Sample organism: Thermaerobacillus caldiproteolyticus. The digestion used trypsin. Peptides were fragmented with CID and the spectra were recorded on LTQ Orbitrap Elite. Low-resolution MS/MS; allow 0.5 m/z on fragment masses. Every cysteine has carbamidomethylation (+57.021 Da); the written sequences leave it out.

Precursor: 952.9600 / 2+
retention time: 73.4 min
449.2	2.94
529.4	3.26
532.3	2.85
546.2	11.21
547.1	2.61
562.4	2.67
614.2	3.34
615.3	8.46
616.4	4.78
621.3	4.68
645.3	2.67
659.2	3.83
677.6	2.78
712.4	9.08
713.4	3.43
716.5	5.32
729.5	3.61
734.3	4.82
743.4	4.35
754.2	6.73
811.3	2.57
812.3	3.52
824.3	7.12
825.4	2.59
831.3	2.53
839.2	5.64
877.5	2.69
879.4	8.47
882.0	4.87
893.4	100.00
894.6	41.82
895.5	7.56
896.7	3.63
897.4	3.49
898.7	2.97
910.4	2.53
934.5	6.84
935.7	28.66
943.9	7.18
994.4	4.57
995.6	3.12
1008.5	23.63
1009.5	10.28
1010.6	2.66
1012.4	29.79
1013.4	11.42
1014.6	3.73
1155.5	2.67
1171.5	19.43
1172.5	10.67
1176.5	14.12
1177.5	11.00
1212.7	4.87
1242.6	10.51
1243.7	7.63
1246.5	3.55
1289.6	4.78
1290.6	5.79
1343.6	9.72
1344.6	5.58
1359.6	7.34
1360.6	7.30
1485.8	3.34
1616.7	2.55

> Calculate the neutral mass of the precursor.
Result 1903.905 Da; calc: (m/z − 1.00728) × 2.

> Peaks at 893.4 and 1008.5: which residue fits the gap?
For a gap of 115.1, the match is aspartate (D), with residue mass 115.0.

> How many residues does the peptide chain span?
16 residues.

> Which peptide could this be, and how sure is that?
LGIDYTAYDPHIQENR 0.99

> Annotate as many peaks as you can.
y7 (893.4), y7+i (894.6), b9 (1012.4), y8 (1008.5), y9 (1171.5), b9+i (1013.4), y4 (546.2), y9+i (1172.5), y10 (1242.6), y8+i (1009.5), y11 (1343.6), b8-H2O (879.4), y10+i (1243.7), b12 (1359.6), b12+i (1360.6), y11+i (1344.6), b7 (734.3), b9-H2O (994.4), y5 (659.2), b11 (1246.5), b8 (897.4), b9-H2O+i (995.6), b5 (562.4), b6-H2O (645.3), y4+i (547.1), y13^2 (811.3), b14 (1616.7)

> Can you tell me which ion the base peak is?
The peak at m/z 893.4 comes from y7, that is, the last 7 residues (PHIQENR), charge 1+.

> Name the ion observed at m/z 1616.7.
The identity of the m/z 1616.7 peak is b14: the first 14 residues (LGIDYTAYDPHIQE), charge 1+.

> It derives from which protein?
UDP-N-acetyl-D-mannosaminuronic acid dehydrogenase (HNR31_001327, A0A7V9Z5R6), residues 338 to 353.